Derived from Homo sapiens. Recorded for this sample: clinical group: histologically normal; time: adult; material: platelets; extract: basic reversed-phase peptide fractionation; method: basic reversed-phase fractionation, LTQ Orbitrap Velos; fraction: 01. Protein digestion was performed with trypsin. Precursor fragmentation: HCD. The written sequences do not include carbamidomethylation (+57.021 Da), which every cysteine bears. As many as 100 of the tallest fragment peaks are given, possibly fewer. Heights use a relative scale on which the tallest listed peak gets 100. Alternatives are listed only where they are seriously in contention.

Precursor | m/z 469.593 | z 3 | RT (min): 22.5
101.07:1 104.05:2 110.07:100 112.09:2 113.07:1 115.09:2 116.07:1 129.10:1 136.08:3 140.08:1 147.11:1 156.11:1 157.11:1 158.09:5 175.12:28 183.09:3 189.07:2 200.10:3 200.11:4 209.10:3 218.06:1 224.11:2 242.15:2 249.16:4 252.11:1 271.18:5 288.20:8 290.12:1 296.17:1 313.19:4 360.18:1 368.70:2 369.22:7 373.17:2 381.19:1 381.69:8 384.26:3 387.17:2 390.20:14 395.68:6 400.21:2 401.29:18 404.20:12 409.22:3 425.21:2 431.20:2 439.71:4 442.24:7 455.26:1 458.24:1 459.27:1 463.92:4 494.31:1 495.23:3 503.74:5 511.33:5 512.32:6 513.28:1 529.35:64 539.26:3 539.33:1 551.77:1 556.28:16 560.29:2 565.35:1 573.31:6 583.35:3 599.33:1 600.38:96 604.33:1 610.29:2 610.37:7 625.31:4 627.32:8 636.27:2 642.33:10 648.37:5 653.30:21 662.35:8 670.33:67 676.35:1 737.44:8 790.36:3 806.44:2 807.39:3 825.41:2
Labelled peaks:
y1 +R 175.12
y2 +L 288.20
y3 +L 401.29
y4 +Q 529.35
y5 +A 600.38
y6 +H 737.44
y6 2+ 369.22
y10 2+ 604.33
b1 +(carb)-R 200.11
b3 +LE 442.24
b4 +N 556.28
b5 +N 670.33
b6 +H 807.39
b6 2+ 404.20
b7 2+ +A 439.71
b8 2+ +Q 503.74
b9 2+ +L 560.29
y1-H2O 157.11
y1-NH3 158.09
y2-NH3 271.18
y3-NH3 384.26
y4-H2O 511.33
y4-NH3 512.32
y5-NH3 583.35
b2-NH3 296.17
b3-NH3 425.21
b4-NH3 539.26
b5-NH3 653.30
b6-NH3 790.36
b6-NH3 2+ 395.68
b7-NH3 2+ 431.20
b8-NH3 2+ 495.23
b9-NH3 2+ 551.77
a5 642.33
prec-NH3 3+ 463.92
internal AQ 200.10
internal HA 209.10
internal NH-CO 224.11
internal QL 242.15
internal NH 252.11
internal AQL 313.19
imm(Q) 101.07
imm(H) 110.07
imm(R-NH3) 112.09
Call: (carb)-RLENNHAQLLR (very strong)
Elemental formula: C58H99N23O18
Matched intensity: 82%
Taxon: Homo sapiens
Neutral mass: 1405.757 Da